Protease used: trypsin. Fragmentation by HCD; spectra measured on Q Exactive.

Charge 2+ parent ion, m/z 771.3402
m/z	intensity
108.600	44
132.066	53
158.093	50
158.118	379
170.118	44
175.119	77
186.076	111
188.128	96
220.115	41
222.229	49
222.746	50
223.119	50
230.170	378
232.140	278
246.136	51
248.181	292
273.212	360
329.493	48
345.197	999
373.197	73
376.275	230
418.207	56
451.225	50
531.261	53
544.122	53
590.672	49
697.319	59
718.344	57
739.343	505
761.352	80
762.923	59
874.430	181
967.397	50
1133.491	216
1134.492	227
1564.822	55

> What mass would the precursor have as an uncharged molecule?
Mass (neutral) 1540.666 Da, computed as (m/z − 1.00728) × 2.

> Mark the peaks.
{"175.119": "y1", "232.140": "y2", "345.197": "b1", "531.261": "b3", "761.352": "b5", "874.430": "b6", "158.093": "y1-NH3", "1133.491": "y10-CH4SO", "739.343": "precursor-CH4SO++", "230.170": "tag ion", "1134.492": "y10-CH4SO 13C"}

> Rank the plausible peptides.
  [TMT6plex]-N[Deamidated]GETELC[Carbamidomethyl]M[Oxidation]EGR | 0.99

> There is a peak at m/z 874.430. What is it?
Identity of m/z 874.430: b6 - the first 6 residues (NGETEL), charge 1+.

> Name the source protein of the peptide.
Activator of 90 kDa heat shock protein ATPase homolog 1 (Ahsa1, Q8BK64), residues 295 to 305.

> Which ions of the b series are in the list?
b1, b3, b5 and b6.